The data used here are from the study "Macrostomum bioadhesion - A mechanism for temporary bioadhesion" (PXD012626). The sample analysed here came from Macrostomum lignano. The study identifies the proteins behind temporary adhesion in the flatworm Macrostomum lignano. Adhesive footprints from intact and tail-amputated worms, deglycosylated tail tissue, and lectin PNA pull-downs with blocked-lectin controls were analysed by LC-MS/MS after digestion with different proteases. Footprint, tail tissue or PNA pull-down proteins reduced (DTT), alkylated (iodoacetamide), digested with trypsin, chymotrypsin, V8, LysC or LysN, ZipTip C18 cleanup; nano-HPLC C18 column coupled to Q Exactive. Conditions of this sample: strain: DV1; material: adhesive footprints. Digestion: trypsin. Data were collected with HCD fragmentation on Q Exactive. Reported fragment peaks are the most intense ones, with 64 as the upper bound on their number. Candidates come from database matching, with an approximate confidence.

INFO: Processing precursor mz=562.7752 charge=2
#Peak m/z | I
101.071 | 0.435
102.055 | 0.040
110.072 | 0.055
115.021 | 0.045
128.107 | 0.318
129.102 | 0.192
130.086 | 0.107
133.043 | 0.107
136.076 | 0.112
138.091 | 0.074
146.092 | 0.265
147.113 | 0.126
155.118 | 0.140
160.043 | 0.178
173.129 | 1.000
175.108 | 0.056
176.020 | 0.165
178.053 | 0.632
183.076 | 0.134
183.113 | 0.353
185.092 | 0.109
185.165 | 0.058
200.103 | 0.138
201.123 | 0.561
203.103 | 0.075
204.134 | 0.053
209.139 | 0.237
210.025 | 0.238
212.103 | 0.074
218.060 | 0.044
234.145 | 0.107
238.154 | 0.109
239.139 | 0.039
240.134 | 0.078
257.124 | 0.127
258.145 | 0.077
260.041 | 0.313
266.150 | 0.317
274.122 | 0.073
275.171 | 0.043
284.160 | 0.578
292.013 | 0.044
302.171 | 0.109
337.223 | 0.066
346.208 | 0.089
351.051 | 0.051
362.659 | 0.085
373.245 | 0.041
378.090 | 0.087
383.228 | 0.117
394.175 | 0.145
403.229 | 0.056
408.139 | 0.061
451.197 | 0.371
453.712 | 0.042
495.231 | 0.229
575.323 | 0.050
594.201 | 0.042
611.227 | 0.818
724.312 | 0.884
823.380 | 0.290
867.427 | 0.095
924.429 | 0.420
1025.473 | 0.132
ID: VTTVIC(cam)GC(cam)SK
Match confidence: confident
Monoisotopic mass: 1123.5366 Da
Error: -0.6 ppm
Stretches of unproven order: none
Fragment ions: 147.113 [y1]; 234.145 [y2]; 394.175 [y3]; 451.197 [y4]; 611.227 [y5]; 724.312 [y6]; 362.659 [y6(2+)]; 823.380 [y7]; 924.429 [y8]; 1025.473 [y9]; 201.123 [b2]; 302.171 [b3]; 129.102 [y1-H2O]; 130.086 [y1-NH3]; 594.201 [y5-NH3]; 453.712 [y8-H2O(2+)]; 183.113 [b2-H2O]; 284.160 [b3-H2O]; 383.228 [b4-H2O]; 173.129 [a2]; 175.108 [TT-CO internal]; 185.092 [TT-H2O internal]; 203.103 [TT internal]; 218.060 [C(cam)G internal]; 274.122 [IC(cam) internal]; 378.090 [C(cam)GC(cam) internal]; 133.043 [C(cam) immonium]